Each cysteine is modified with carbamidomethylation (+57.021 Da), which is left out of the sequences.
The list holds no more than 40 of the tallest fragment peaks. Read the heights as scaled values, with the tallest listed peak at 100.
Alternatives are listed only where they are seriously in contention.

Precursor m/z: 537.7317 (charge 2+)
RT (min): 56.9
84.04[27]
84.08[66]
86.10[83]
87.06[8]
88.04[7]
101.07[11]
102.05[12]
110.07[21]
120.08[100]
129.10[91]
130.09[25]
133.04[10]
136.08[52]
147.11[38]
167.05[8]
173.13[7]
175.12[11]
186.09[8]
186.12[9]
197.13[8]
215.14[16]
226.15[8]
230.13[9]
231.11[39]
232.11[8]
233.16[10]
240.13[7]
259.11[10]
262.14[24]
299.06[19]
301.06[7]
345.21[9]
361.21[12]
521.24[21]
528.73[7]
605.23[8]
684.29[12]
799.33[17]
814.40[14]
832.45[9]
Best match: QFDYCVDK
Confidence: 99%
Formula: C47H67N11O16S | Theoretical neutral mass: 1073.4488 Da | Precursor mass error: +0.0 ppm | Share of listed intensity explained: 59% | Protein match: Receptor protein-tyrosine kinase (MEDL_55070, A0A8S3UNZ7) | Protein positions: 664-671 | Species: Mytilus edulis | Neutral mass: 1073.449 Da | Order taken from the database: Q1-F2, D3-Y4
Assigned peaks:
147.11	y1
262.14	y2
361.21	y3
521.24	y4
799.33	y6
129.10	y1-H2O
130.09	y1-NH3
259.11	b2-NH3
101.07	a1
528.73	p-H2O 2+
84.04	Imm-Q-NH3
84.08	Imm-K-NH3
88.04	Imm-D
120.08	Imm-F
133.04	Imm-C(cam)
136.08	Imm-Y

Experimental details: Organism: Mytilus edulis. Digestive gland mitochondria; Pro-Q Diamond phosphoprotein enrichment; short SDS-PAGE, in-gel reduction, alkylation, trypsin digestion, StageTip cleanup; nano-LC reversed phase ESI-MS/MS on Q Exactive Plus, label-free. Sample details: material: digestive gland mitochondria; extract: phosphoprotein enrichment; treatment: normoxic control. Enzyme: trypsin.